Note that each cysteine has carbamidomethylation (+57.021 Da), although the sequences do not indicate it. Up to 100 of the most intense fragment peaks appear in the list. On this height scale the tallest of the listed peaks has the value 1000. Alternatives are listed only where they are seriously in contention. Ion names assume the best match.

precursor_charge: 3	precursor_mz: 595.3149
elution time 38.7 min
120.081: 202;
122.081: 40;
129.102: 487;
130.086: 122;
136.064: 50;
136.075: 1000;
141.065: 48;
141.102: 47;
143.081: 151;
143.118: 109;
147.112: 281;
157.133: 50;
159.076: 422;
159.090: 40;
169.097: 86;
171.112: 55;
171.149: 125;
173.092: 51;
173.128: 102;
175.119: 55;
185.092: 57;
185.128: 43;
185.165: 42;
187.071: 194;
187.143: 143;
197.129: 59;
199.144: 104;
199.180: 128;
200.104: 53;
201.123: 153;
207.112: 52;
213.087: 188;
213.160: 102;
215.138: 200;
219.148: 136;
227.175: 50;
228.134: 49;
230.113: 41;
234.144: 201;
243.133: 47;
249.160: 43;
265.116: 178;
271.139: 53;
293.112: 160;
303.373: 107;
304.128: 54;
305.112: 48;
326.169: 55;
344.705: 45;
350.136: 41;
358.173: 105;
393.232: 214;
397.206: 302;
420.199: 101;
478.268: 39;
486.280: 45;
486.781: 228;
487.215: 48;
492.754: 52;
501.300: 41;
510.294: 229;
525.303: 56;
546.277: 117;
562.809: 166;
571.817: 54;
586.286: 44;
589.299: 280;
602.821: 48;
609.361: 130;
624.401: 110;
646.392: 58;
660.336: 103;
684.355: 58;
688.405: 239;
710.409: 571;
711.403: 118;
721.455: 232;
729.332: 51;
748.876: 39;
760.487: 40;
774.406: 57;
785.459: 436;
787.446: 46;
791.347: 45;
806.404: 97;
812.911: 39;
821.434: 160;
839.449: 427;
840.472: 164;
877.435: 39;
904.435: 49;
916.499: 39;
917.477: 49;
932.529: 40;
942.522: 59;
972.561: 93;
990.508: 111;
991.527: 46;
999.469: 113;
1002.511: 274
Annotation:
m/z 129.102: y1-H2O
m/z 785.459: y7
m/z 147.112: y1
m/z 688.405: y6
m/z 721.455: y7-CH4SO
m/z 393.232: y7++
m/z 562.809: y10-H2O++
m/z 821.434: y14++
m/z 201.123: y2-NH3
m/z 143.081: b2
m/z 130.086: y1-NH3
m/z 999.469: b9
m/z 358.173: KND internal
m/z 571.817: y10++
m/z 271.139: b3
m/z 487.215: EKND internal
m/z 344.705: y6++
m/z 478.268: y4
m/z 812.911: y14-NH3++
ID: AAQELEKNDPPIM[+15.9949]LAK
Estimated confidence: 90%
Modifications: oxidation on M13 | Theoretical neutral mass: 1782.9186 Da | Mass error: +2.4 ppm | Explained intensity: 25% | Backbone bonds with an ion: 7 of 15 | Residues the ladder does not order: E4-E6, K7-D9, P11-I12, M13-A15

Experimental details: The proteins underwent trypsin digestion. Note that fragmentation was by HCD.